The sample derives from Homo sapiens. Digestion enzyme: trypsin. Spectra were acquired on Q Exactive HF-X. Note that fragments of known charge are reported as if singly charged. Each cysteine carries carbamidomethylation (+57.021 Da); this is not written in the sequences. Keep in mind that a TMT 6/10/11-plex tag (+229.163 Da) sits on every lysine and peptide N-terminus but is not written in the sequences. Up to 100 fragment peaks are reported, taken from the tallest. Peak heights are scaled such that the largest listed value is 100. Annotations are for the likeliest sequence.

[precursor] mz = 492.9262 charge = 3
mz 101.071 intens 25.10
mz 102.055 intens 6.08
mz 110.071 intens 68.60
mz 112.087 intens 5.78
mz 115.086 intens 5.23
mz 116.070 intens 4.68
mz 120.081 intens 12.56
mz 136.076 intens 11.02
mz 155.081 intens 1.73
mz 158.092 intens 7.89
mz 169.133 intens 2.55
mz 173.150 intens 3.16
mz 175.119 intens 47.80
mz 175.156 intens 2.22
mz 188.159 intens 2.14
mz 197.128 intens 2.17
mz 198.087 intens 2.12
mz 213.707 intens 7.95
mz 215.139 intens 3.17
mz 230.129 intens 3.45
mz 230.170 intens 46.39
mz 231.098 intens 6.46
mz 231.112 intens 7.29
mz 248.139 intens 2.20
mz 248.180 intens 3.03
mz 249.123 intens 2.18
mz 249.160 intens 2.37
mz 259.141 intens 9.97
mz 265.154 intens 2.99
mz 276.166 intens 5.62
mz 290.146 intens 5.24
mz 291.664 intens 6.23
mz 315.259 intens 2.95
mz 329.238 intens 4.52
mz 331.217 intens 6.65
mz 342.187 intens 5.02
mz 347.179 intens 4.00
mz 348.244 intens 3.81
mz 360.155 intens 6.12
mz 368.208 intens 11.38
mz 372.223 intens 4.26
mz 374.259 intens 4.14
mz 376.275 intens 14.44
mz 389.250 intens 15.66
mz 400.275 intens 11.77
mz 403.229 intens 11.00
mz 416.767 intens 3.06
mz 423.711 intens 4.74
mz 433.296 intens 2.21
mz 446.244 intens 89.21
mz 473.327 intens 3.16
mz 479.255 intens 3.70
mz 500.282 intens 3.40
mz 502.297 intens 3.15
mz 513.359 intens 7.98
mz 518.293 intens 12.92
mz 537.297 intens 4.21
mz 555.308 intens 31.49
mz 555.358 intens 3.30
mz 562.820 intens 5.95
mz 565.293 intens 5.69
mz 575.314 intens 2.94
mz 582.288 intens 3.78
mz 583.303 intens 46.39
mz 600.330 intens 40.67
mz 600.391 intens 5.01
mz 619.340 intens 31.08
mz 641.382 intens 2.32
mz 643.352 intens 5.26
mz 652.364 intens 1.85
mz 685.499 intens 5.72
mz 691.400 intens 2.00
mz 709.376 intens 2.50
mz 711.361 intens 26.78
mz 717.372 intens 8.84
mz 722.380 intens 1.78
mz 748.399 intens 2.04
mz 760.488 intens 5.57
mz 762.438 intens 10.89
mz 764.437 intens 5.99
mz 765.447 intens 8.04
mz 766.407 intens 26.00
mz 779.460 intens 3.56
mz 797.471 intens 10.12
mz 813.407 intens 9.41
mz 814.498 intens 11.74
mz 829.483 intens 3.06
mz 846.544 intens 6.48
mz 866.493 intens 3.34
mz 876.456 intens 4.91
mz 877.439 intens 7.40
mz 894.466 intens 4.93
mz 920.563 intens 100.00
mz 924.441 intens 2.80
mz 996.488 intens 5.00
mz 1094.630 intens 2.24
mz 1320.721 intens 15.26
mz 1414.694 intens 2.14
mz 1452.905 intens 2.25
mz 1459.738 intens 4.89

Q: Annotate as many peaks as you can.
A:
y1: 175.119
y2: 276.166
y3: 389.250
y4: 518.293
y5: 619.340
y6: 766.407
y7: 894.466
b1: 331.217
b2: 446.244
b3: 583.303
b4: 711.361
y1-17: 158.092
y2-17: 259.141
y3-17: 372.223
y4-18: 500.282
y6-18: 748.399
y7-18: 876.456
y7-17: 877.439
b3-18: 565.293
b4-18^2: 347.179
a3: 555.308
internal LT-18: 197.128
internal LT: 215.139
internal TE: 231.098
internal FT-18: 231.112
internal FT: 249.123
imm(Q): 101.071
imm(E): 102.055
imm(H): 110.071
imm(R-17): 112.087
imm(F): 120.081
whole tag: 230.170

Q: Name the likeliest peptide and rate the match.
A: TDHQFTELTR
Certainty: almost certain
Close rivals: nothing close

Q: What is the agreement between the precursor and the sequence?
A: m/z calculated: 492.9263. Resulting error: -0.3 ppm.